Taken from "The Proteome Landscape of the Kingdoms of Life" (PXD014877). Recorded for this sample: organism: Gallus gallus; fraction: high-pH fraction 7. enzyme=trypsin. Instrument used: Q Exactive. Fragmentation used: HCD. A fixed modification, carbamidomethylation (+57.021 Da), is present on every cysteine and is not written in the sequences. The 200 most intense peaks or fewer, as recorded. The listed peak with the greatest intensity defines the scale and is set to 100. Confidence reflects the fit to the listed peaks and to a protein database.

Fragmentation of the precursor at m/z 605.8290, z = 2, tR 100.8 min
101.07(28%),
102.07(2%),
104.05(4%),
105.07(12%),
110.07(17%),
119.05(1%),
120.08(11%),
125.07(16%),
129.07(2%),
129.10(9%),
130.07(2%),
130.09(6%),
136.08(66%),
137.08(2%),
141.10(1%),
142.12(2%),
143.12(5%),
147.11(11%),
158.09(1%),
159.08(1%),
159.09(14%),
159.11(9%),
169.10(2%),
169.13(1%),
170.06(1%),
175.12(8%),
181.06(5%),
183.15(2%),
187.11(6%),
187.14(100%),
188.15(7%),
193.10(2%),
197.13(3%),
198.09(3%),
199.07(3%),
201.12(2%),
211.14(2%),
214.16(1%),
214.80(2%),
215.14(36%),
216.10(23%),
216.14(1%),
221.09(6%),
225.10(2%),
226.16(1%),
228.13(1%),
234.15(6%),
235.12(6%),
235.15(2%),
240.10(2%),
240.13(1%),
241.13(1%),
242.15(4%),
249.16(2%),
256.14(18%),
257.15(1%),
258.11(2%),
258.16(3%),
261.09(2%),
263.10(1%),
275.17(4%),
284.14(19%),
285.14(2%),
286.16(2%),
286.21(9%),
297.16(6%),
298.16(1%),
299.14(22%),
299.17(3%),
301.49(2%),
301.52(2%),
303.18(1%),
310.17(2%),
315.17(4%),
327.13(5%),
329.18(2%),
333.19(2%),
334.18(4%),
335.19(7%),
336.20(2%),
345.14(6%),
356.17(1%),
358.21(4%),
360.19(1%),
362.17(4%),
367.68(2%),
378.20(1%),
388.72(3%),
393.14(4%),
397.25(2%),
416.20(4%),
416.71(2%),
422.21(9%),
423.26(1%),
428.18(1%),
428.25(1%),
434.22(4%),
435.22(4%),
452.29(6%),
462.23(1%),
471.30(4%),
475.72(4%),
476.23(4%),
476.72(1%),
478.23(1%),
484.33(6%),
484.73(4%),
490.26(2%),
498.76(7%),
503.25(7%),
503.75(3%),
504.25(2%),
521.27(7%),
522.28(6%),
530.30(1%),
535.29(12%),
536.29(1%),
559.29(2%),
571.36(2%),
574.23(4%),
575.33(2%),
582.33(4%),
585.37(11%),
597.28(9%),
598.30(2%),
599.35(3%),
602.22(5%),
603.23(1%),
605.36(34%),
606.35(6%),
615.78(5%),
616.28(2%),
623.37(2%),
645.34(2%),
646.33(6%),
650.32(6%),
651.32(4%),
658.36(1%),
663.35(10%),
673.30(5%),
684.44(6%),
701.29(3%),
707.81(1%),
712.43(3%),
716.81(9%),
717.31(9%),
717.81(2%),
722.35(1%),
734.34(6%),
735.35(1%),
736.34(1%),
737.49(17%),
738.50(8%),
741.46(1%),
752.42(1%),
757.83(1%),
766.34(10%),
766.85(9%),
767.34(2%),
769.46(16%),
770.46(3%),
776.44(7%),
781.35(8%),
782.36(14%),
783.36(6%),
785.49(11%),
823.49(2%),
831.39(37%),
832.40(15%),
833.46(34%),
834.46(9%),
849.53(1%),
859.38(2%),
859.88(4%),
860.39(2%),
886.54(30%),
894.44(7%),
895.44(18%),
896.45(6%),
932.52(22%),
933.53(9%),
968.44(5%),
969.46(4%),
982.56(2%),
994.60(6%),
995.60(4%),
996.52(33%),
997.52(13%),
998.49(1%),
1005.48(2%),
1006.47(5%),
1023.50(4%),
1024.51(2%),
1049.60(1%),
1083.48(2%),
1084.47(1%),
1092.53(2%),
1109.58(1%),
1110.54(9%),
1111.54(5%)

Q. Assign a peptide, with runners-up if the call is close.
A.
1. TLYGLQLM[+15.9949]QK	0.99

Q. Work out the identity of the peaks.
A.
| m/z | ion |
|---|---|
| 101.07 | Q immonium |
| 102.07 | Q immonium 13C |
| 104.05 | M immonium |
| 129.10 | y1-18 |
| 130.09 | y1-17 |
| 136.08 | Y immonium |
| 137.08 | Y immonium 13C |
| 147.11 | y1 |
| 187.14 | a2 |
| 188.15 | a2 13C |
| 197.13 | b2-18 |
| 215.14 | b2 |
| 275.17 | y2 |
| 299.17 | internal GLQ |
| 334.18 | internal LYG |
| 358.21 | y3-64 |
| 360.19 | b3-18 |
| 378.20 | b3 |
| 388.72 | y6^2 |
| 422.21 | y3 |
| 462.23 | internal YGLQ |
| 471.30 | y4-64 |
| 498.76 | y8^2 |
| 530.30 | b5-18 |
| 535.29 | y4 |
| 536.29 | y4 13C |
| 599.35 | y5-64 |
| 646.33 | y5-17 |
| 658.36 | b6-18 |
| 663.35 | y5 |
| 769.46 | y7-64 |
| 770.46 | y7-64 13C |
| 776.44 | y6 |
| 833.46 | y7 |
| 834.46 | y7 13C |
| 932.52 | y8-64 |
| 933.53 | y8-64 13C |
| 996.52 | y8 |
| 997.52 | y8 13C |
Probable second peptide in the scan: VSQLMEWTSK/2 at m/z 604.80, with b2 187.11, y2 234.15, b3 315.17, y3 335.19, y4 521.27, b5 559.29, y5 650.32, y6 781.35, y7 894.44